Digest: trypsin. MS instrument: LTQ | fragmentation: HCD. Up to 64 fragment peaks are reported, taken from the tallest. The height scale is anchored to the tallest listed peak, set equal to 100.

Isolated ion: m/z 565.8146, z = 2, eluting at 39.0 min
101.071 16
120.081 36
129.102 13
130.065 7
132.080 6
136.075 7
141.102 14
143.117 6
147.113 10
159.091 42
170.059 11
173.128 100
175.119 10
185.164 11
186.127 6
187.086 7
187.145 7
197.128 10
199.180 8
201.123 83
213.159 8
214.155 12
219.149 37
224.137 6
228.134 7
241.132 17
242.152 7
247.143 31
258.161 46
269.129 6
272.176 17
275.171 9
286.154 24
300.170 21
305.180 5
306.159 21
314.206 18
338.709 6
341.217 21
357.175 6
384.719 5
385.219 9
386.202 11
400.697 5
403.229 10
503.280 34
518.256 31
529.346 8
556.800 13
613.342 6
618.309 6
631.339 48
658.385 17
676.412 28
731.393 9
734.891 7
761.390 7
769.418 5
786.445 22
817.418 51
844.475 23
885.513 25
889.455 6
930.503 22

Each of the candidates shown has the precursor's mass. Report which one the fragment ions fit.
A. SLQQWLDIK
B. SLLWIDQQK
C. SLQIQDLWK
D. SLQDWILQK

Selected: B, SLLWIDQQK. Totals of matched b and y ions: 3 for A, 9 for B, 3 for C and 4 for D.

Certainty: very strong, 99%
Explained peaks:
mz,ion
147.11,y1
275.17,y2
403.23,y3
518.26,y4
631.34,y5
817.42,y6
930.50,y7
201.12,b2
314.21,b3
129.10,y1-H2O
385.22,y3-H2O
386.20,y3-NH3
400.70,y6-NH3++
173.13,a2
272.18,internal LW-CO
300.17,internal LW
357.18,internal IDQ
101.07,immonium Q
159.09,immonium W